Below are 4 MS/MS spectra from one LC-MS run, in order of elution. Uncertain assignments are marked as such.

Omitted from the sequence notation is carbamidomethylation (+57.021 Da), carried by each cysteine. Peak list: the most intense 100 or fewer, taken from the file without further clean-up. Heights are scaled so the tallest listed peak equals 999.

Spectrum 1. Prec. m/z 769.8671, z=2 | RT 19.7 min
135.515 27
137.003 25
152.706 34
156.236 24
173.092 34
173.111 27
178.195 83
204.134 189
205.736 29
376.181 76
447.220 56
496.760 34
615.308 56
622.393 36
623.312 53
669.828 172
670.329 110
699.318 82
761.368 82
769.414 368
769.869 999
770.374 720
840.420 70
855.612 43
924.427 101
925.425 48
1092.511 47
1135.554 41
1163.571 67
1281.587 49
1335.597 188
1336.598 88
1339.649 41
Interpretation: AEGGGGGGRPGAPAAGDGK [high, 90%]
Explained intensity: 74% | Neutral mass: 1537.720 Da | Stretches of unproven order: A1-E2, G3-R9, P10-A12, P13-A14, G16-D17, G18-K19
Assigned peaks: p++ (769.869); p++ 13C (770.374); y2 (204.134); b17 (1335.597); y17++ (669.828); y17++ 13C (670.329); b12 (924.427); b17 13C (1336.598); b9 (699.318); y4 (376.181); y10 (840.420); y7 (615.308); y5 (447.220); b12 13C (925.425); b14 (1092.511); a2 (173.092)

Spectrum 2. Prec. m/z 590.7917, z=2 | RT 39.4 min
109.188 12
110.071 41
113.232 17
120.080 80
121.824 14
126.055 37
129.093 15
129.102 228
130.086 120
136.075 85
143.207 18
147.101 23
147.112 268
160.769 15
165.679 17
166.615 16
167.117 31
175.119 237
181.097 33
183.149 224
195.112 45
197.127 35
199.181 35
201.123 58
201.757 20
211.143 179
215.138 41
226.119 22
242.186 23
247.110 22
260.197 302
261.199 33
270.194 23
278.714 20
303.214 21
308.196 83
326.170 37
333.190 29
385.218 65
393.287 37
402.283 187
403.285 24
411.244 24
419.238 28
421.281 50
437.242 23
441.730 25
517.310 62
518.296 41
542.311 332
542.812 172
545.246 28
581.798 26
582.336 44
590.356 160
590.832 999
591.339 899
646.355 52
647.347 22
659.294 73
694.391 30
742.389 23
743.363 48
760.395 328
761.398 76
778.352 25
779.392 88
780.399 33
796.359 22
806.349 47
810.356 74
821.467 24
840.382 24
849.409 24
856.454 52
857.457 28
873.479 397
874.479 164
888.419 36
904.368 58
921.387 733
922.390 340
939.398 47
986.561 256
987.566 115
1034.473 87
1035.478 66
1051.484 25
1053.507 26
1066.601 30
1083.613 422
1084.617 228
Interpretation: RLDCNFDIK [very high, 99%]
Explained intensity: 27% | Neutral mass: 1179.569 Da | Stretches of unproven order: R1-L2
Assigned peaks: b7 (921.387); b7 13C (922.390); y2 (260.197); y1 (147.112); y1-H2O (129.102); y1-NH3 (130.086); b8 (1034.473); immonium F (120.080); b5 (659.294); b8 13C (1035.478); b3 (385.218); b7-NH3 (904.368); b6 (806.349); y2 13C (261.199); b4 (545.246); p-H2O++ (581.798); y6-H2O (778.352); y2-H2O (242.186); b2 (270.194); y6 (796.359)

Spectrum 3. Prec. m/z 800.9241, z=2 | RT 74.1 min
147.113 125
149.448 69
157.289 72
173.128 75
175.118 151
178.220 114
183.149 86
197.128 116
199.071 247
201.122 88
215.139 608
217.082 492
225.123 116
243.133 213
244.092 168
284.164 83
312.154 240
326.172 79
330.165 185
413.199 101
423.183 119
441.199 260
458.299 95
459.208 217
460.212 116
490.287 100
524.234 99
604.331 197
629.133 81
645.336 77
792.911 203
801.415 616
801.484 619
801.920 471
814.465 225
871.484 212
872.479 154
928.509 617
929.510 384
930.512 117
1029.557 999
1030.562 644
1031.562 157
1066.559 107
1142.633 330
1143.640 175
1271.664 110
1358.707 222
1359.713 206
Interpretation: EISEITGGPINETLK [very high, 99%]
Explained intensity: 68% | Neutral mass: 1599.834 Da | Stretches of unproven order: E1-I2, P9-I10, E12-L14
Assigned peaks: y10 (1029.557); y10 13C (1030.562); y9 (928.509); a2 (215.139); int SE (217.082); y9 13C (929.510); y11 (1142.633); b4-H2O (441.199); int SE-H2O (199.071); b3-H2O (312.154); y7 (814.465); y13 (1358.707); b4 (459.208); b2 (243.133); y8 (871.484); y13 13C (1359.713); y5 (604.331); b3 (330.165); y11 13C (1143.640); int NE (244.092); y10 13C2 (1031.562); y1 (147.113); y9 13C2 (930.512); b4 13C (460.212); b2-H2O (225.123); y4 (490.287); int IS (201.122); int IS-CO (173.128)

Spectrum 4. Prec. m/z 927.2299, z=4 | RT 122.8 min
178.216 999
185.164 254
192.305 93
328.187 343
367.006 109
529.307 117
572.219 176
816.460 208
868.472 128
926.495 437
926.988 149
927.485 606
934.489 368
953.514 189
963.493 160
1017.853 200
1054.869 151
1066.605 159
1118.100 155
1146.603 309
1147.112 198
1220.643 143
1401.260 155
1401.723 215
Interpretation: VIDLSQYSPTYFGPEHAQVLSGHLLHSSLPGLSR [low, 60%]
Neutral mass: 3704.890 Da
Assigned peaks: b3 (328.187); y22++ (1146.603); a2 (185.164); y8 (816.460); y22++ 13C (1147.112); y9 (953.514); y10 (1066.605); y21++ (1118.100); y5 (529.307)

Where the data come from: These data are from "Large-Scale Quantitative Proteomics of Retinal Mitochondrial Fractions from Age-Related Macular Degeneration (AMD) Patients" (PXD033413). This one is from Homo sapiens. Recorded for this sample: material: retinal pigment epithelium, organelle-enriched fraction; clinical group: no AMD (Minnesota Grading System stage 1). The protease here was trypsin. Tandem mass spectra were obtained on Orbitrap Fusion Lumos.